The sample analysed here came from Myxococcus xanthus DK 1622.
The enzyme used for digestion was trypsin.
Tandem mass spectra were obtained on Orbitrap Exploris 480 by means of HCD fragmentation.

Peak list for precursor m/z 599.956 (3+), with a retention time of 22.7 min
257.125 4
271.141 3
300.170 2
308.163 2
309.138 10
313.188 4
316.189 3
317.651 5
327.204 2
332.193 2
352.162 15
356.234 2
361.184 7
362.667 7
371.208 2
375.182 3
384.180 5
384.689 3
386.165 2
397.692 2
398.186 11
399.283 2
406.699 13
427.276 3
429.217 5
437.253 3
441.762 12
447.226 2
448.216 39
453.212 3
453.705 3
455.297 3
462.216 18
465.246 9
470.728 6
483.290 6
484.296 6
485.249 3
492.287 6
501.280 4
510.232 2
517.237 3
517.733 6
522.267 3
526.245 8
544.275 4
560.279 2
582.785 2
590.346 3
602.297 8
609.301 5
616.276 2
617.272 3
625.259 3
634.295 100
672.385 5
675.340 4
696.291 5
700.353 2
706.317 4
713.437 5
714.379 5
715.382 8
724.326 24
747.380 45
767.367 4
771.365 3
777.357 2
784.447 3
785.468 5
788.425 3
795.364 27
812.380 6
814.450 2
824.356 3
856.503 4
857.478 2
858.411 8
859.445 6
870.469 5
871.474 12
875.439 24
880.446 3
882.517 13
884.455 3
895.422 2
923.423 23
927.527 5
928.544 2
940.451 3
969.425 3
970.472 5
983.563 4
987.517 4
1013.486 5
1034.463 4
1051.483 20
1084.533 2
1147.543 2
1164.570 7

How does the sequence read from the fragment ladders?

Converting the precursor at m/z 599.956 (3+) to neutral mass gives 1796.846 Da.

With water plus a proton (19.018) as the starting point, the y ladder from the C-terminus reads:
y(n) 361.184: +342.166 = tentatively R + W, order unknown
y(n) 448.216: +87.032 = S
y(n) 634.295: +186.079 = W
y(n) 747.380: +113.085 = L/I
y(n) 875.439: +128.059 = Q
Going from the last y ion to the whole peptide (MH+): 922.41 = an unresolved gap

b fragments, read from the N-terminus, starting with one proton (1.007):
b(n) 352.162: +351.155 = an unresolved gap
b(n) 465.246: +113.084 = L/I
b(n) 522.267: +57.021 = G
b(n) 609.301: +87.034 = S
b(n) 724.326: +115.025 = D
b(n) 795.364: +71.038 = A
b(n) 923.423: +128.059 = Q
b(n) 1051.483: +128.060 = Q
b(n) 1164.570: +113.087 = L/I

Sequence with mass gaps: <351.155>LGSDAQQLWS<342.166>. Each L may be isoleucine.

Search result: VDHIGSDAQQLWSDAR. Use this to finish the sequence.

VDH accounts for the 351.155 gap (calc. 351.154).
DAR accounts for the 342.166 gap (calc. 342.165).
Total: 1796.844 Da calculated, 1796.846 Da from the precursor.

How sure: confident
Fragment ions: 361.184 [y3] | 448.216 [y4] | 634.295 [y5] | 317.651 [y5^2] | 747.380 [y6] | 875.439 [y7] | 352.162 [b3] | 465.246 [b4] | 522.267 [b5] | 609.301 [b6] | 724.326 [b7] | 362.667 [b7^2] | 795.364 [b8] | 398.186 [b8^2] | 923.423 [b9] | 462.216 [b9^2] | 1051.483 [b10] | 526.245 [b10^2] | 1164.570 [b11] | 582.785 [b11^2] | 812.380 [b15^2] | 617.272 [y5-17] | 309.138 [y5-17^2] | 858.411 [y7-17] | 429.217 [y7-18^2] | 706.317 [b7-18] | 777.357 [b8-18] | 453.212 [b9-18^2] | 453.705 [b9-17^2] | 1034.463 [b10-17] | 517.237 [b10-18^2] | 517.733 [b10-17^2] | 1147.543 [b11-17] | 437.253 [a4] | 767.367 [a8] | 895.422 [a9] | 257.125 [internal QQ] | 300.170 [internal LW]